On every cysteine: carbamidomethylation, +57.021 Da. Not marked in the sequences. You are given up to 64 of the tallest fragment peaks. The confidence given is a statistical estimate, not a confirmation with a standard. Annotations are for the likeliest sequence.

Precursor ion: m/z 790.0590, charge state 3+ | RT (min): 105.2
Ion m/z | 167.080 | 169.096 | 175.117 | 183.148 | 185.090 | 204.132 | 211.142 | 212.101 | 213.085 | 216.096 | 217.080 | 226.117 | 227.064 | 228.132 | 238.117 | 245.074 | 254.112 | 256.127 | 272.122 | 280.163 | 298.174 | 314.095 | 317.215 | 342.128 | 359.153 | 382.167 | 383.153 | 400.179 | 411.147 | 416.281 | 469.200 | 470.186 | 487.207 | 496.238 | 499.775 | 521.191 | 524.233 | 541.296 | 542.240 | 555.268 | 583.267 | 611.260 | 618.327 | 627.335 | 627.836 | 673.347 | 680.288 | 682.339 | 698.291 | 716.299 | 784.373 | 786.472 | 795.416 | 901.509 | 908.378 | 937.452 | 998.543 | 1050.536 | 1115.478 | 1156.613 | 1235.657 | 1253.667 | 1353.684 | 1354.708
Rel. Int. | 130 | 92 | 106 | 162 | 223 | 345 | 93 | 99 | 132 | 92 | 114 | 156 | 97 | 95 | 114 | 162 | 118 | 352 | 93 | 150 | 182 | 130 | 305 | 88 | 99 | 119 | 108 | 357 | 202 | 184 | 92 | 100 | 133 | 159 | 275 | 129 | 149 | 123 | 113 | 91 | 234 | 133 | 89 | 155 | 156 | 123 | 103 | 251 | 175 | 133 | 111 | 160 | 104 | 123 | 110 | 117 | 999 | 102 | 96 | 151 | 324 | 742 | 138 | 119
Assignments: internal SP-H2O at 167.080 | internal PL-CO at 183.148 | internal SP at 185.090 | y2 at 204.132 | internal PL at 211.142 | internal PD at 213.085 | internal SQ at 216.096 | a2 at 217.080 | internal QP at 226.117 | b2-H2O at 227.064 | internal PGT-H2O at 238.117 | b2 at 245.074 | internal SSP-H2O at 254.112 | internal PGT at 256.127 | internal SSP at 272.122 | internal SPL-H2O at 280.163 | internal SPL at 298.174 | b3-H2O at 314.095 | y3 at 317.215 | internal PDE at 342.128 | internal SSPS at 359.153 | internal PSSQ at 400.179 | b4-H2O at 411.147 | y4 at 416.281 | internal PDEQ at 470.186 | y9++ at 499.775 | b5-H2O at 524.233 | y10-H2O++ at 541.296 | b5 at 542.240 | internal PDEQL at 583.267 | b6-H2O at 611.260 | y12-H2O++ at 618.327 | y12++ at 627.335 | y12++ 13C at 627.836 | internal PDEQLV at 682.339 | b7-H2O at 698.291 | b7 at 716.299 | precursor-NH3+++ at 784.373 | y7 at 786.472 | y9 at 998.543 | b11 at 1115.478 | y11 at 1156.613 | y12-H2O at 1235.657 | y12 at 1253.667
Peptide matches:
1. EDSPLSSPSSQPGTPDEQLVLGK [0.99]
Elemental formula: C100H162N26O40; Explained intensity: 79%; Bonds covered: 10 of 22

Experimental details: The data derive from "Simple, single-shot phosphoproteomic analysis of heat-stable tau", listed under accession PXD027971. The study covers Macaca mulatta and Rattus norvegicus. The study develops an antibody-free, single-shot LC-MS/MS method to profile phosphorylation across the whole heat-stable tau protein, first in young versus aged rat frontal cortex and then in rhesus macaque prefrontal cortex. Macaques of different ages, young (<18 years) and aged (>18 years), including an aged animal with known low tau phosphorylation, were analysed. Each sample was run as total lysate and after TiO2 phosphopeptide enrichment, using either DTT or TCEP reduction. Digested with trypsin. Instrument: Q Exactive.